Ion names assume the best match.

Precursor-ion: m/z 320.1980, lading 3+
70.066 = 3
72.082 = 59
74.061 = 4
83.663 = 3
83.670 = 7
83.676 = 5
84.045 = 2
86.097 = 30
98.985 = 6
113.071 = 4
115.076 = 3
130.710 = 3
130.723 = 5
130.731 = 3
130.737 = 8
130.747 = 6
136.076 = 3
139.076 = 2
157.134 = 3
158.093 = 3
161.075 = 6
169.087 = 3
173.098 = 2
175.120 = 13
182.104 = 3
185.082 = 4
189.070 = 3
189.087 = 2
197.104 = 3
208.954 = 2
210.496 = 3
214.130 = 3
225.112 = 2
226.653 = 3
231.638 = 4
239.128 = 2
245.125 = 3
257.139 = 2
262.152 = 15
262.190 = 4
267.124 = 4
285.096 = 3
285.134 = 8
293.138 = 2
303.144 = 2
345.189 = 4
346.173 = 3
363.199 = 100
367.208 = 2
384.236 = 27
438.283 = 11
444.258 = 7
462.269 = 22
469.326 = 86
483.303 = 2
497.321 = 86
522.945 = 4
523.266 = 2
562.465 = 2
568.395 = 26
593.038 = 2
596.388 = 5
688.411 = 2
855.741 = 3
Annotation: 175.120 y1 +R, 262.152 y2 +S, 363.199 y3 +T, 182.104 y3++, 462.269 y4 +V, 231.638 y4++, 214.130 b2 +GR, 384.236 b4 +LG, 497.321 b5 +L, 596.388 b6 +V, 158.093 y1-NH3, 245.125 y2-NH3, 345.189 y3-H2O, 346.173 y3-NH3, 173.098 y3-H2O++, 444.258 y4-H2O, 197.104 b2-NH3, 367.208 b4-NH3, 469.326 a5, 568.395 a6, 189.087 internal TS, 72.082 imm(V), 74.061 imm(T), 86.097 imm(L/I)
Matches:
1) GRLGLVTSR - high, 99%
Intensity explained: 78% | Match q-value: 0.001 | Protein match: Protein MON2 homolog (MON2, Q7Z3U7) | Position in protein: 593-601 | Residues whose order the peaks leave open: G1-R2, L3-G4

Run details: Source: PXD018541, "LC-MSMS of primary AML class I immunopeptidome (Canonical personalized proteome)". Taxonomy: Homo sapiens. Sample details: material: xenograft tumor from NSG mouse; clinical group: acute myeloid leukemia; extract: MHC class I peptides. No enzymatic digestion preceded the measurement of these peptides. Acquisition instrument: Q Exactive HF.